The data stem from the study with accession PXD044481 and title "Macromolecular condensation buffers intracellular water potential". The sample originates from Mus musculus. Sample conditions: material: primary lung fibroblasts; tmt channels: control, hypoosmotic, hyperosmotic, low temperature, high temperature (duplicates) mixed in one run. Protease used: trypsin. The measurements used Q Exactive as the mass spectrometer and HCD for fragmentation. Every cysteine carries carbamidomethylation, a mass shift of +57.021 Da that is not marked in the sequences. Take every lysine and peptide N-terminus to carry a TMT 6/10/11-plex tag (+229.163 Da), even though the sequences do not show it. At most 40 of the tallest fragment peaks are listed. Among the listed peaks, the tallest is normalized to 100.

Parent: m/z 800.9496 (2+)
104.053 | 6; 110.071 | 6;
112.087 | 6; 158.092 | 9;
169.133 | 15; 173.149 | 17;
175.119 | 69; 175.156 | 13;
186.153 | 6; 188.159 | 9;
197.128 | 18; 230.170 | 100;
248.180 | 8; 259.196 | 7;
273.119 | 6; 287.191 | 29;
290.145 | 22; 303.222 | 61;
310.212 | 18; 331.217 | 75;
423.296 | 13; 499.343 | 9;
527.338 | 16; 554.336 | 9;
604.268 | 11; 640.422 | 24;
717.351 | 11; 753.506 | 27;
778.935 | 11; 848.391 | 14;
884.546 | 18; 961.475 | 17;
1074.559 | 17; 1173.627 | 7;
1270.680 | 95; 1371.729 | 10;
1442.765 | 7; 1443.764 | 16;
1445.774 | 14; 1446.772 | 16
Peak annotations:
| m/z | ion |
|---|---|
| 104.05 | imm M |
| 112.09 | imm R-NH3 |
| 158.09 | y1-NH3 |
| 169.13 | internal-PV-CO |
| 175.12 | y1 |
| 197.13 | internal-PV |
| 230.17 | cleaved tag |
| 273.12 | y2-NH3 |
| 290.15 | y2 |
| 303.22 | a1 |
| 310.21 | internal-PVL |
| 331.22 | b1 |
| 423.30 | internal-PVLL |
| 499.34 | a3 |
| 527.34 | b3 |
| 554.34 | internal-PVLLM |
| 604.27 | y5 |
| 640.42 | b4 |
| 717.35 | y6 |
| 753.51 | b5 |
| 848.39 | y7 |
| 884.55 | b6 |
| 961.48 | y8 |
| 1074.56 | y9 |
| 1173.63 | y10 |
| 1270.68 | y11 |
Peptide: TPVLLMLGQEDR (confident)
Modified residues: only the fixed ones | Formula: C67[13C]4H122N17[15N]O21S | Error: -0.7 ppm | Matched intensity: 80% | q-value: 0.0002 | From protein: Acylamino-acid-releasing enzyme (Apeh, Q8R146) | Observed mass: 1599.885 Da